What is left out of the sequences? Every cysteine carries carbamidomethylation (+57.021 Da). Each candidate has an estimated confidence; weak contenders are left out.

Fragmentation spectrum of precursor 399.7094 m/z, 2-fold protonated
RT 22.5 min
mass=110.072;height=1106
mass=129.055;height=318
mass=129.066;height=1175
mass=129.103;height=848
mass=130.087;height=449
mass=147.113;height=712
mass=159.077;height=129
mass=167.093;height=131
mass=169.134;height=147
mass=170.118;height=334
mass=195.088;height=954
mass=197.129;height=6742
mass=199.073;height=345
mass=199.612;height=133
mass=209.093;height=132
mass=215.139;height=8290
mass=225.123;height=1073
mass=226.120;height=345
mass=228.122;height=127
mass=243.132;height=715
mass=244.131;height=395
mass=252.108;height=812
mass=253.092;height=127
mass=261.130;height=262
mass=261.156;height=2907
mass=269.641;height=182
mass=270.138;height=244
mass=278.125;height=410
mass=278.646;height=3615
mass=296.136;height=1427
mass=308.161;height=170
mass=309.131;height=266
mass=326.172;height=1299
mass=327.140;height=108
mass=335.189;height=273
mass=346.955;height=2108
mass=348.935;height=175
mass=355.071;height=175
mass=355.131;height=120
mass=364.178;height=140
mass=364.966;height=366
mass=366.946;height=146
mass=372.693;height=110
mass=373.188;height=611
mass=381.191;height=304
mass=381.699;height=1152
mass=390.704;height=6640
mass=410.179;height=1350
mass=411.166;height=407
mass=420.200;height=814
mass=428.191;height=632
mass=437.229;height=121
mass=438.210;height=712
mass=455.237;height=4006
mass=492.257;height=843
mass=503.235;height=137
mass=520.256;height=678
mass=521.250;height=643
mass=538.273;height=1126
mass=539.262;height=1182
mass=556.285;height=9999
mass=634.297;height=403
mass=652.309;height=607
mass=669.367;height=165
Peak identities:
147.113 y1 +K
261.156 y2 +N
455.237 y4 +GH
228.122 y4²⁺
556.285 y5 +T
278.646 y5²⁺
669.367 y6 +I
335.189 y6²⁺
243.132 b2 +EI
652.309 b6
129.103 y1-H2O
130.087 y1-NH3
244.131 y2-NH3
381.191 y3-NH3
437.229 y4-H2O
438.210 y4-NH3
538.273 y5-H2O
539.262 y5-NH3
269.641 y5-H2O²⁺
225.123 b2-H2O
326.172 b3-H2O
520.256 b5-H2O
634.297 b6-H2O
215.139 a2
390.704 p-H2O²⁺
159.077 internal TG
167.093 internal GH-CO
195.088 internal GH
252.108 internal HN
278.125 internal TGH-H2O
296.136 internal TGH
309.131 internal GHN
410.179 internal TGHN
110.072 imm(H)
First choice: EITGHNK, almost certain
Elemental formula: C33H55N11O12
Calculated monoisotopic mass: 797.4032 Da
Error: +1.4 ppm
Intensity explained: 74%
Cleavages seen: 5 of 6
Source protein: WD repeat-containing protein 1 (WDR1, O75083)
Residues: 141-147
Order not shown by the fragments: G4-H5

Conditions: The sample material stems from Homo sapiens. Fragmented using HCD.